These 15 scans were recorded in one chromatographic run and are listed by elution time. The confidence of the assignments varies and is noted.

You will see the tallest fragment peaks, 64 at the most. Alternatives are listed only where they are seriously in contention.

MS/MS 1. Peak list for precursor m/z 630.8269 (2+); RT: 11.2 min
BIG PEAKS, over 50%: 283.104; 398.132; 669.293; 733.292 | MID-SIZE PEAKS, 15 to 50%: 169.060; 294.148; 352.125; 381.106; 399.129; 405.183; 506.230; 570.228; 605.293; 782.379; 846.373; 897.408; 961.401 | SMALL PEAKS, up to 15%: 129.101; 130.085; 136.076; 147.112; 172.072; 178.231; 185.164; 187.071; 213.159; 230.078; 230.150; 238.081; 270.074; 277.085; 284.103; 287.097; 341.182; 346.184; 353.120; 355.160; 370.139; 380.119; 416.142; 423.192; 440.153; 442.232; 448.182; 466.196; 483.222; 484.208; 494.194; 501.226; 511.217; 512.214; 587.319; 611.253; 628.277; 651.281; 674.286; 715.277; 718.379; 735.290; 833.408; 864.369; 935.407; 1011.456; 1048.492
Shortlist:
#1 VIIAGDQSSQDK, favoured, 75%
Measured neutral mass: 1259.639 Da
Labelled peaks: y1 (147.11), y8 (864.37), y9 (935.41), y10 (1048.49), b2 (213.16), y1-H2O (129.10), y1-NH3 (130.09), a2 (185.16)

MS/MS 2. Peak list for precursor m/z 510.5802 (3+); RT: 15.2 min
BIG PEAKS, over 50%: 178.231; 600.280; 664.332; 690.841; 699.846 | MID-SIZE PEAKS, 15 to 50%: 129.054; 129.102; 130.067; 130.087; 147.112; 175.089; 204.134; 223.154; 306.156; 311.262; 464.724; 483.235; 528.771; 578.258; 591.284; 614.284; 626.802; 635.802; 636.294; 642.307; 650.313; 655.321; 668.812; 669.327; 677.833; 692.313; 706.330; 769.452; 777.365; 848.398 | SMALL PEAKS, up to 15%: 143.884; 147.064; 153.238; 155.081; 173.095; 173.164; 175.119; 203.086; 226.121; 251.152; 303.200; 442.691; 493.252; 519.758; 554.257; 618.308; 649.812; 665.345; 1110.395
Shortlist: unknown
Measured neutral mass: 1528.719 Da

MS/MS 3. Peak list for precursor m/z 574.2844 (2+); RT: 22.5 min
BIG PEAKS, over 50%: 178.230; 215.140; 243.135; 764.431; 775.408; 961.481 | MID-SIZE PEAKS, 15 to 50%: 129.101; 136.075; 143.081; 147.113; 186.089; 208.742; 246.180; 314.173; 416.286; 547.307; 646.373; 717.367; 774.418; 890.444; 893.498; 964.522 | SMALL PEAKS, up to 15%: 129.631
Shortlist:
#1 ANADEVQLMR as its M+1 isotope, secure, 99%
Elemental formula: C46H79N15O17S
Matched intensity: 25%
From protein: Mitogen-activated protein kinase 1 (A0A3G2FR01)
Measured neutral mass: 1146.554 Da (M+1 peak)
Labelled peaks: y4 (547.31), y5 (646.37), y6 (775.41), y7 (890.44), y8 (961.48), b2 (186.09)

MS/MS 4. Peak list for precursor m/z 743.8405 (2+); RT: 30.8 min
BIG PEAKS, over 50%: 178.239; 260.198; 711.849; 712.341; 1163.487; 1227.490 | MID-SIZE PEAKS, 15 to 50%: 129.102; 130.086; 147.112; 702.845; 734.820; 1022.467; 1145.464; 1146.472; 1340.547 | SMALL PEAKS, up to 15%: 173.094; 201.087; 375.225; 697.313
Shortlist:
#1 EASLEM[Oxidation]LGQDDIK, carrying a sodium ion in place of a proton (+21.982 Da) at an undetermined site, uncertain, 40%
Measured neutral mass: 1485.666 Da
Labelled peaks: y1 (147.11), y2 (260.20), y3 (375.23), y6 (697.31), b2 (201.09), b11 (1227.49), b12 (1340.55), y1-H2O (129.10), y1-NH3 (130.09), b11-CH4SO (1163.49), a2 (173.09), precursor-H2O++ (734.82)

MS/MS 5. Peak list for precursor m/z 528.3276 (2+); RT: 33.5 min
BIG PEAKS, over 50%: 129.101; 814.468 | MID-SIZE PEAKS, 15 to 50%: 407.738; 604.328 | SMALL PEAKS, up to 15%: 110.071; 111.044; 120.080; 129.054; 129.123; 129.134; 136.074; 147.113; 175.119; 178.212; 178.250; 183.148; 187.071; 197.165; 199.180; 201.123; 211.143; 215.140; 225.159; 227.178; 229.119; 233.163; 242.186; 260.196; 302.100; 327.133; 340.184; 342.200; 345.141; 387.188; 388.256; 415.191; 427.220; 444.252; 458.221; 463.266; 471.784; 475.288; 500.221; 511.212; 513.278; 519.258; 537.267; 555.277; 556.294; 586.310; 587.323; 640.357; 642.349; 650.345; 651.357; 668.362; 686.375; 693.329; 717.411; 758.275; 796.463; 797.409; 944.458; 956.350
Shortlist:
#1 LKPIESQLK, secure, 99%
Elemental formula: C48H86N12O14
Matched intensity: 76%
Measured neutral mass: 1054.641 Da
Peptide ends: one end was not made by the enzyme
Labelled peaks: y1 (147.11), y2 (260.20), y3 (388.26), y4 (475.29), y5 (604.33), y6 (717.41), y7 (814.47), y7++ (407.74), y8++ (471.78), b2 (242.19), b7 (796.46), y1-H2O (129.10), y8-NH3++ (463.27), b2-NH3 (225.16), internal PI-CO (183.15), internal PI (211.14), internal PIE (340.18), internal ESQ (345.14), internal PIES (427.22), internal IESQ (458.22), internal PIESQ (555.28), internal PIESQL (668.36)

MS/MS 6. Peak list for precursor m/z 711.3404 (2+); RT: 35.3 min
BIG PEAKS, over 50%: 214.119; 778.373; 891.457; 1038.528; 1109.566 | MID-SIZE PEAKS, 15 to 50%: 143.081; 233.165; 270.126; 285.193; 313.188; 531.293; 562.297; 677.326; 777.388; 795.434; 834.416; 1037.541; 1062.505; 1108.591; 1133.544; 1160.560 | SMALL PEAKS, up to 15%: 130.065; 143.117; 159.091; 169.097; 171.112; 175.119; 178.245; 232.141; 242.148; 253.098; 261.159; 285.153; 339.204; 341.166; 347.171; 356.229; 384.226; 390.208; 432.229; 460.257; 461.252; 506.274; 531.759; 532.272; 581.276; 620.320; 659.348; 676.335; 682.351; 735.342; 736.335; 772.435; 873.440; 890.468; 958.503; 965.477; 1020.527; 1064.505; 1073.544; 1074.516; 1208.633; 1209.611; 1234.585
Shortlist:
#1 WTAPMVDNPAYR as its M+1 isotope, secure, 99%
Elemental formula: C64H93N17O18S
Matched intensity: 16%
From protein: Uncharacterized protein (I4F81_000294, A0ACC3BIS3)
Measured neutral mass: 1420.666 Da (M+1 peak)
Labelled peaks: y1 (175.12), y4 (506.27), y5 (620.32), y6 (735.34), y7 (834.42), y9 (1062.51), y9++ (531.76), y10 (1133.54), y11 (1234.59), b2-H2O (270.13), b3-H2O (341.17), immonium W (159.09)

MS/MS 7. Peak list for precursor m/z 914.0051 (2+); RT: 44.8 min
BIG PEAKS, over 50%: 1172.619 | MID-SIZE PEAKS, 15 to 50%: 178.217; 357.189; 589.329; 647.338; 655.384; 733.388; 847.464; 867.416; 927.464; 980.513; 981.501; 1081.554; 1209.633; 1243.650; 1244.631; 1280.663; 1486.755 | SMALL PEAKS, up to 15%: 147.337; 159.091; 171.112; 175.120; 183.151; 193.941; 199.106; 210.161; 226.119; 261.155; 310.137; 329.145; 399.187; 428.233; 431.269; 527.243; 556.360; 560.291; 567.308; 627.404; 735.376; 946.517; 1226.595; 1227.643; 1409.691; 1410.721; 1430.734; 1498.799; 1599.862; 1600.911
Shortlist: no peptide assigned
Measured neutral mass: 1825.996 Da

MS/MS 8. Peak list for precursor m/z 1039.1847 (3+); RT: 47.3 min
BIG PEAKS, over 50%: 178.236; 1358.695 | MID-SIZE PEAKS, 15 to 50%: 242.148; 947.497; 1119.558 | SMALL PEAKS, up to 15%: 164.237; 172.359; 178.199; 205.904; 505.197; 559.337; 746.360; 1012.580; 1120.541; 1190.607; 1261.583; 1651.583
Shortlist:
#1 IQQPDANMLKPYDELPAAGDTASEGELLK as its M+1 isotope, uncertain, 60%
Measured neutral mass: 3114.532 Da (M+1 peak)
Labelled peaks: y5 (559.34), y9 (947.50), y11 (1119.56), y12 (1190.61), y14 (1358.70), b2 (242.15)

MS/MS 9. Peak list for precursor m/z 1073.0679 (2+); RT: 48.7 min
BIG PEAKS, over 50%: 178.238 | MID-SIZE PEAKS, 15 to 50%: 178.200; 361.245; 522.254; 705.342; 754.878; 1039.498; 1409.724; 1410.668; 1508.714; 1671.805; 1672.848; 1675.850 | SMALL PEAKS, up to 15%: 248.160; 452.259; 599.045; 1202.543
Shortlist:
#1 PGTITPHTQFEAEVYILTK, probable, 90%
Elemental formula: C99H153N23O30
Matched intensity: 43%
Measured neutral mass: 2144.121 Da
Labelled peaks: y2 (248.16), y3 (361.25), y14 (1675.85), b13++ (705.34), b14 (1508.71), b14++ (754.88), b15 (1671.81), b5-H2O (452.26)

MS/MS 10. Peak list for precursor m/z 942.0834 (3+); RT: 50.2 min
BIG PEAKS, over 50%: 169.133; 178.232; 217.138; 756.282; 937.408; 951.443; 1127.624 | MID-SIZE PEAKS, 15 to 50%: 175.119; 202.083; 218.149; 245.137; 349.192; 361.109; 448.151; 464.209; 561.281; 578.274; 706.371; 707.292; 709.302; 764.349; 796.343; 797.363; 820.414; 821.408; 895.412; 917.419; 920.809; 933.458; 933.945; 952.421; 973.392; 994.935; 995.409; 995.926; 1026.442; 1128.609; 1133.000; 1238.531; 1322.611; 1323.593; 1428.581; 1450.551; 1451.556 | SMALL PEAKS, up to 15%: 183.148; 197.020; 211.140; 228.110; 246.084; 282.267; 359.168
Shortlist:
#1 LMNSDFKDPLNVGSEEMVSMNDMAK and a sodium ion in place of a proton (+21.982 Da), position not fixed by the fragments, probable, 90%
From protein: Uncharacterized protein (I4F81_004371, A0ACC3BVT1)
Measured neutral mass: 2823.228 Da
Labelled peaks: y2 (218.15), y3 (349.19), y4 (464.21), y6 (709.30), y7 (796.34), y8 (895.41), y9 (1026.44), y13 (1450.55), y17++ (937.41), y18++ (994.94), b2 (245.14), b3 (359.17), b8 (951.44), b22++ (1238.53), a2 (217.14), internal MNSD (448.15), y13 13C (1451.56)

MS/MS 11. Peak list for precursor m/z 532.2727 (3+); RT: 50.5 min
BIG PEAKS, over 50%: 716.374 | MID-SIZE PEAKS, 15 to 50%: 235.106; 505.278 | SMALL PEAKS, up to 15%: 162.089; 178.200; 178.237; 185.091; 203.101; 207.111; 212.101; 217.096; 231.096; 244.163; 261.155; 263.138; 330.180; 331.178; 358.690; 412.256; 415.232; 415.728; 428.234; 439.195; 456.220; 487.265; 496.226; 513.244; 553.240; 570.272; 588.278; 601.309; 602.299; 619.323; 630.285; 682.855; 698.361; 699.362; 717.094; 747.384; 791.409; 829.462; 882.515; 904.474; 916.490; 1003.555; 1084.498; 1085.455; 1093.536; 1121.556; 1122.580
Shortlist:
#1 TEFDVVLEEVPAPK + a sodium ion in place of a proton (+21.982 Da) (site open), uncertain, 40%
Measured neutral mass: 1593.796 Da
Labelled peaks: y2 (244.16), y4 (412.26), y8 (904.47), y9 (1003.56), y12++ (682.86), y13++ (747.38), b2 (231.10), b9 (1084.50), a2 (203.10)

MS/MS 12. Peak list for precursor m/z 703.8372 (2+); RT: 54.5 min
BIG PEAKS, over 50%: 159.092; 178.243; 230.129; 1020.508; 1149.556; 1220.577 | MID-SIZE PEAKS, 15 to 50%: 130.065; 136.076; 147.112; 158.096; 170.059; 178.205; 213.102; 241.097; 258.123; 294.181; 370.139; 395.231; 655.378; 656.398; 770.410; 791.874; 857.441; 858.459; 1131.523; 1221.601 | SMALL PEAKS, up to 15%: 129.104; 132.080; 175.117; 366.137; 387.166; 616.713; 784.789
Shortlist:
#1 WAEYSDFLTFK, secure, 99%
Elemental formula: C69H91N13O19
Matched intensity: 58%
Measured neutral mass: 1405.660 Da
Peptide ends: one end was not made by the enzyme
Labelled peaks: y1 (147.11), y2 (294.18), y3 (395.23), y5 (655.38), y6 (770.41), y7 (857.44), y8 (1020.51), y9 (1149.56), y10 (1220.58), b2 (258.12), b3 (387.17), y9-H2O (1131.52), a2 (230.13), immonium Y (136.08), immonium W (159.09)

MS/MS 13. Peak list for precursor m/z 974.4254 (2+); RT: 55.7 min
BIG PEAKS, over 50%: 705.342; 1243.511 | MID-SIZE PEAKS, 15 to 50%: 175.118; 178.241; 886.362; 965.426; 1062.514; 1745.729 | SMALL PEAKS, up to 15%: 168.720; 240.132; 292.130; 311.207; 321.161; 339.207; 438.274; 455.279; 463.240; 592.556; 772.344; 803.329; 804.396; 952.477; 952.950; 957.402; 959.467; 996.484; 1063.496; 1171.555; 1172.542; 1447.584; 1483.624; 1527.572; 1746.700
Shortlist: no confident match
Measured neutral mass: 1946.836 Da

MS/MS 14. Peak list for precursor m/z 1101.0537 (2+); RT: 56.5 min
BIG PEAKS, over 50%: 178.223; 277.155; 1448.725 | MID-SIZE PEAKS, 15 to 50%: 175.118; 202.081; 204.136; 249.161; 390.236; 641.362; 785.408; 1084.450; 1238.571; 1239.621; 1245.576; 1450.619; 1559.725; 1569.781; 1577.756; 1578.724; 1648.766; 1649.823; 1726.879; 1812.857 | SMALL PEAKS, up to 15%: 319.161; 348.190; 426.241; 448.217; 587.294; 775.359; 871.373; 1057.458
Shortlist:
#1 IYLYAEPLPSGLTEAIEDGK plus a sodium ion in place of a proton (+21.982 Da), site not determined, uncertain, 40%
Measured neutral mass: 2200.093 Da
Labelled peaks: y2 (204.14), y3 (319.16), y12 (1238.57), y14 (1448.73), y15 (1577.76), b2 (277.16), b3 (390.24), b14 (1569.78), a2 (249.16), internal LYA (348.19)

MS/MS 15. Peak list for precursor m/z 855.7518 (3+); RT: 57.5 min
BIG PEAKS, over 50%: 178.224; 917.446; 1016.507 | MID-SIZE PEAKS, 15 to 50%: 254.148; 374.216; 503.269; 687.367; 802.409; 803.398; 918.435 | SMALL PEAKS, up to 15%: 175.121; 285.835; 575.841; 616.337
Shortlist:
#1 GLVVSAEETAFDESIVDDALEQAR as its M+1 isotope, probable, 90%
Elemental formula: C109H174N28O43
Matched intensity: 53%
From protein: Uncharacterized protein (I4F81_008844, A0ACC3C867)
Measured neutral mass: 2564.234 Da (M+1 peak)
Labelled peaks: y1 (175.12), y3 (374.22), y5 (616.34), y6 (687.37), y7 (802.41), y8 (917.45), y9 (1016.51)

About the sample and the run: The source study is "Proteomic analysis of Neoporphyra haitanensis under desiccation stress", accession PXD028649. Taxon: Pyropia haitanensis. Recorded for this sample: material: thalli; treatment: hydrated (control). The peptides result from digestion with trypsin. Instrument: Orbitrap Fusion Lumos (fragmentation by HCD).